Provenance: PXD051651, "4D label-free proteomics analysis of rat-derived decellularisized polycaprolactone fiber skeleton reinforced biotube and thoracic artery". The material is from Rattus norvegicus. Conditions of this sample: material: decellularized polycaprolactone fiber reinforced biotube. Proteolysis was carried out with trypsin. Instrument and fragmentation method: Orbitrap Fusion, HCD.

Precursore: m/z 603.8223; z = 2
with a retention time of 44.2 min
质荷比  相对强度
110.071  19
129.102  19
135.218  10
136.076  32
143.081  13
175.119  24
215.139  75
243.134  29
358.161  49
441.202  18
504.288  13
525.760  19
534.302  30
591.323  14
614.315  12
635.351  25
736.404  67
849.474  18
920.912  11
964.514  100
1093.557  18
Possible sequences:
1) LEDLTTPYVR	99%
Elemental formula: C54H87N13O18 | Calculated mass: 1205.6292 Da | Intensity explained: 76% | Bonds covered: 7 of 9 | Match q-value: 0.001 | Residues the ladder does not order: P7-V9
Marked peaks: 964.514 y8+, 215.139 a2+, 736.404 y6+, 358.161 b3+, 136.076 imm Y, 534.302 y4+, 243.134 b2+, 635.351 y5+, 175.119 y1+, 1093.557 y9+, 849.474 y7+